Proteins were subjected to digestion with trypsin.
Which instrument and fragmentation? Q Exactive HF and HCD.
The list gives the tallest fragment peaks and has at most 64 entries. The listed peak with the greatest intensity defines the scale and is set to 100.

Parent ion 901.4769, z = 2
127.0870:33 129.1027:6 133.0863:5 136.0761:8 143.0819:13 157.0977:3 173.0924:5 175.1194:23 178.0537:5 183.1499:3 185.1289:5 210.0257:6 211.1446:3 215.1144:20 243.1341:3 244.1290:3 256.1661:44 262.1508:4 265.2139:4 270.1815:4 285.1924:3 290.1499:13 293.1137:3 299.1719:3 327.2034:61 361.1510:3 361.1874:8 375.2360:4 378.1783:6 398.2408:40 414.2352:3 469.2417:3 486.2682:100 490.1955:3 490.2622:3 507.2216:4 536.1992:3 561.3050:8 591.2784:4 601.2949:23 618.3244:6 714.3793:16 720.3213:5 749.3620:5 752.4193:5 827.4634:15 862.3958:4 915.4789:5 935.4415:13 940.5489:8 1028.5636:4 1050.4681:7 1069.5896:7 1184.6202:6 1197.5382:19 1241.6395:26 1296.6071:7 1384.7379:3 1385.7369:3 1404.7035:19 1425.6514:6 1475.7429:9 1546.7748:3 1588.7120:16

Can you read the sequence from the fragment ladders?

For the precursor at m/z 901.4769 in charge state 2+, the neutral mass is 1800.939 Da.

y ions in order from the C-terminus, measured from water plus a proton (19.018):
y1 175.1194: +156.1016 = R
y2 290.1499: +115.0305 = D
y4 486.2682: +196.1183 = maybe P + V; order not shown
y5 601.2949: +115.0267 = D
y6 714.3793: +113.0844 = L/I
y7 827.4634: +113.0841 = L/I
y8 940.5489: +113.0855 = L/I
y9 1069.5896: +129.0407 = E
y10 1184.6202: +115.0306 = D
y11 1241.6395: +57.0193 = G
y12 1404.7035: +163.0640 = Y
y13 1475.7429: +71.0394 = A
y14 1546.7748: +71.0319 = A
From the final y ion to the full peptide (MH+): 255.17 = maybe R + V; order not shown

Start at 1.007 (a proton) and follow the b series from the N-terminus:
b? 143.0819: +142.0746 = perhaps A + A
b? 256.1661: +113.0842 = L/I
b? 327.2034: +71.0373 = A
b? 398.2408: +71.0374 = A
b? 561.3050: +163.0642 = Y
b? 618.3244: +57.0194 = G
b? 862.3958: +244.0714 = maybe D + E, or M(+15.99) + P; order not shown

What the steps support is [142.0746 Da]LAAYGDELLLD[196.1183 Da]DR; they leave the rest open. L = Leu or Ile.

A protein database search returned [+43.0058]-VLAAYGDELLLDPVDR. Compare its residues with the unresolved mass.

Gap 142.0746 -> [+43.0058]-V (142.074)
Gap 196.1183 -> PV (196.121)
Calculated mass 1800.926 Da; observed 1800.939 Da.

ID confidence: 0.90
Explained peaks: immonium Y at 136.0761, b1 at 143.0819, y1 at 175.1194, internal LA at 185.1289, internal EL at 243.1341, b2 at 256.1661, y2 at 290.1499, b3 at 327.2034, b4 at 398.2408, y4-NH3 at 469.2417, y4 at 486.2682, b5 at 561.3050, y5 at 601.2949, b6 at 618.3244, y6 at 714.3793, y7 at 827.4634, b8 at 862.3958, y8 at 940.5489, y9 at 1069.5896, y10 at 1184.6202, y11 at 1241.6395, y12 at 1404.7035, y13 at 1475.7429, y14 at 1546.7748